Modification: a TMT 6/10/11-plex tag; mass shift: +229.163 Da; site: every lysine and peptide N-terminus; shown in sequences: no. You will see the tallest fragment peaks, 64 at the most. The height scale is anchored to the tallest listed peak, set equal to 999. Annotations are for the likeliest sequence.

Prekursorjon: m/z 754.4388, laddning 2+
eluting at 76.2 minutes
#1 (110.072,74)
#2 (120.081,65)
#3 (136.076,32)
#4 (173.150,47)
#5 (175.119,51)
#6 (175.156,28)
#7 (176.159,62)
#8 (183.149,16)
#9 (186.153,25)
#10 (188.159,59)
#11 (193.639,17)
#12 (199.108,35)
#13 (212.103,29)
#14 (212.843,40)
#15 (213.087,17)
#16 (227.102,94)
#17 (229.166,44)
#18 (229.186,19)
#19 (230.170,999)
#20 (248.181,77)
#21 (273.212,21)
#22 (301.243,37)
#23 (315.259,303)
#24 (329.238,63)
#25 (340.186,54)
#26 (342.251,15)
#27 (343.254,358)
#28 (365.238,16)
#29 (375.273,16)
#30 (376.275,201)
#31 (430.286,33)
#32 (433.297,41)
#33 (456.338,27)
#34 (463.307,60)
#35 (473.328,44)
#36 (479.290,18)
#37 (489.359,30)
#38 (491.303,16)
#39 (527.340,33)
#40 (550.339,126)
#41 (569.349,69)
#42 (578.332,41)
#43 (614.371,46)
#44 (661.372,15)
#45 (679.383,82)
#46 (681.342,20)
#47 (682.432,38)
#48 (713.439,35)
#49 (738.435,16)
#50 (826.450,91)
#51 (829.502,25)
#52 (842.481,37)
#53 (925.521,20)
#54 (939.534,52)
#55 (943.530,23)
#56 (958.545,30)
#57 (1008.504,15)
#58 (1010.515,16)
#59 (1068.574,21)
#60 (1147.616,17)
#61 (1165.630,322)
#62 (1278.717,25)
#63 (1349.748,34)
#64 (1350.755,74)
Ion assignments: 120.081 is immonium F; 199.108 is internal PE-CO; 227.102 is internal PE; 230.170 is whole tag; 315.259 is a1; 340.186 is internal PEL; 343.254 is b1; 376.275 is y1; 463.307 is y2; 550.339 is y3; 569.349 is b3; 661.372 is y4-H2O; 679.383 is y4; 682.432 is b4; 826.450 is y5; 829.502 is b5; 939.534 is y6; 958.545 is b6; 1068.574 is y7; 1147.616 is y8-H2O; 1165.630 is y8
Assignment: LPELFESSK, 99%
Modified residues: only the fixed ones
Theoretical neutral mass: 1506.8699 Da
Explained intensity: 68%
Taxon: Equus caballus

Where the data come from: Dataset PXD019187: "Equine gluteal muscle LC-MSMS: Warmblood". The sample comes from Equus caballus. Sample conditions: strain: Warmblood; material: gluteus medius muscle; mixed groups: myofibrillar myopathy and control horses in one TMT10 set; extract: RIPA buffer protein extract, tryptic peptides. The digest was prepared with trypsin. The mass spectrometer was Q Exactive HF.